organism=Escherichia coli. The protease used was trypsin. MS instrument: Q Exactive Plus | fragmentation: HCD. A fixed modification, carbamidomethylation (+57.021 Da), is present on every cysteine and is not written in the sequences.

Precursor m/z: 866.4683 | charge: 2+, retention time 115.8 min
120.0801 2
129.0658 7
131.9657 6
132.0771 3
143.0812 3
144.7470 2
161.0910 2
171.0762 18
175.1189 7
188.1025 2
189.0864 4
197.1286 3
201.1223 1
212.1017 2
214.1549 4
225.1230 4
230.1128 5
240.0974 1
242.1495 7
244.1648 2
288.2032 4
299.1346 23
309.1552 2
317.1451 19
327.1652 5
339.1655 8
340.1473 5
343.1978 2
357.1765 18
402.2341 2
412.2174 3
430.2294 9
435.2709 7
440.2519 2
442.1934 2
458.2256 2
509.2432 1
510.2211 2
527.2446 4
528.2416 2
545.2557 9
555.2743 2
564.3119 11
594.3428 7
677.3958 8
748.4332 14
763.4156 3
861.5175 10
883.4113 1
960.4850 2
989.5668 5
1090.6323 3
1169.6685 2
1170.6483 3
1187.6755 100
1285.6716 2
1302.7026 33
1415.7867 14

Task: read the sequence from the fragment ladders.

In neutral form, the 2+ precursor at m/z 866.4683 has a mass of 1730.922 Da.

y series read C-terminus first; origin at water plus a proton (19.018):
y1 175.1189: +156.1011 = R
y2 288.2032: +113.0843 = L/I
y3 435.2709: +147.0677 = F
y4 564.3119: +129.0410 = E
y5 677.3958: +113.0839 = L/I
y6 748.4332: +71.0374 = A
y7 861.5175: +113.0843 = L/I
y8 989.5668: +128.0493 = Q
y9 1090.6323: +101.0655 = T
y10 1187.6755: +97.0432 = P
y11 1302.7026: +115.0271 = D
y12 1415.7867: +113.0841 = L/I
From the final y ion to the full peptide (MH+): 316.14 = tentatively C(+57.02) + R, order unknown

b ions read from the N-terminal end; the starting point is a proton (1.007):
b2 189.0864: +188.0791 = tentatively G + M, or S + T, order unknown
b3 317.1451: +128.0587 = Q
b4 430.2294: +113.0843 = L/I
b5 545.2557: +115.0263 = D

The steps fix <gap 188.0791>QLDPTQLALEFLR, where a mass stands for residues that they leave open. L = Leu or Ile.

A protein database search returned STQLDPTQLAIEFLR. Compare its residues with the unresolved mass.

Gap 188.0791 -> ST (188.080)
Calculated mass 1730.920 Da; observed 1730.922 Da.

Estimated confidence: very strong
Peaks accounted for: 1187.68 y10, 1302.70 y11, 299.13 b3-H2O, 317.15 b3, 171.08 b2-H2O, 357.18 int(QLD), 748.43 y6, 1415.79 y12, 564.31 y4, 861.52 y7, 430.23 b4, 545.26 b5, 677.40 y5, 435.27 y3, 242.15 int(QL), 175.12 y1, 594.34 y10++, 327.17 int(PTQ), 989.57 y8, 230.11 int(TQ), 214.15 int(QL-CO), 527.24 b5-H2O, 189.09 b2, 288.20 y2, 1170.65 y10-NH3, 1090.63 y9, 763.42 y13-H2O++, 412.22 b4-H2O, 1169.67 y10-H2O, 161.09 a2, 120.08 Imm-F, 458.23 int(TQLD), 309.16 int(PTQ-H2O), 402.23 a4, 1285.67 y11-NH3, 440.25 int(PTQL), 442.19 int(DPTQ), 212.10 int(TQ-H2O), 343.20 int(TQL)